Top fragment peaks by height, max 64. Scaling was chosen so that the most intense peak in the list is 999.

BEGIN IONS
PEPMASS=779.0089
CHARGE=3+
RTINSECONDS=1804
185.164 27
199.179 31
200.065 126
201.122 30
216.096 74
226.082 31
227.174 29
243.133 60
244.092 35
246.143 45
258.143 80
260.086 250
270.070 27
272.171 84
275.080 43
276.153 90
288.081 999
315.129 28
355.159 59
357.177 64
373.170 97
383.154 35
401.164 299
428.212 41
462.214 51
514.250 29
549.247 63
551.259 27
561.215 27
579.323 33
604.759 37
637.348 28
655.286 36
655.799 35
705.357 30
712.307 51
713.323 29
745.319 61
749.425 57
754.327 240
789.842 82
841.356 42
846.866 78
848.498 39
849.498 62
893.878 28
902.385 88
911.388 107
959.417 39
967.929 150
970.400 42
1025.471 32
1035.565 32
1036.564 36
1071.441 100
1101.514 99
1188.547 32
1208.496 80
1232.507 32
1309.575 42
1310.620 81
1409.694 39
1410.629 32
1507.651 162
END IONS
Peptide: [Carbamidomethyl]-DDIIENAPTTHTEEYSGEEK (confidence 60%); DD[Carbamidomethyl]IIENAPTTHTEEYSGEEK (confidence 5%); D[Carbamidomethyl]DIIENAPTTHTEEYSGEEK (confidence 5%); other (confidence 30%)
These differ only in where the modification sits.
Precursor neutral mass: 2334.005 Da
Ion assignments (first sequence): {"b_2": 288.08, "b_3": 401.16, "a_2": 260.09, "y_13++": 754.33, "y_13": 1507.65, "y_17++": 967.93, "y_16++": 911.39, "y_9": 1071.44, "a_3": 373.17, "y_2": 276.15, "y_16-H2O++": 902.39, "y_14++": 789.84, "y_10": 1208.50, "y_2-H2O": 258.14, "y_15++": 846.87, "EN-CO internal": 216.10, "IEN internal": 357.18, "y_5": 549.25, "y_13-H2O++": 745.32, "IE internal": 243.13, "y_4": 462.21, "y_6": 712.31, "y_7": 841.36, "y_8": 970.40, "y_11": 1309.58, "IENA internal": 428.21, "y_17-NH3++": 959.42, "y_10++": 604.76, "y_11++": 655.29, "b_3-H2O": 383.15, "EN internal": 244.09, "II-CO internal": 199.18, "EN-H2O internal": 226.08, "b_4": 514.25, "II internal": 227.17, "b_15++": 893.88, "ENA internal": 315.13, "b_2-H2O": 270.07}

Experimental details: In terms of species, the sample is from Homo sapiens. The sample: strain: HepG2; material: cell lysate; genotype: stable expression of FLAG-tagged CAD; treatment: pull-down with bait FLAG-CAD; extract: anti-FLAG M2 affinity purification, on-bead tryptic digest. Peptides were produced with trypsin as the protease. Instrument: Q Exactive; fragmentation: HCD.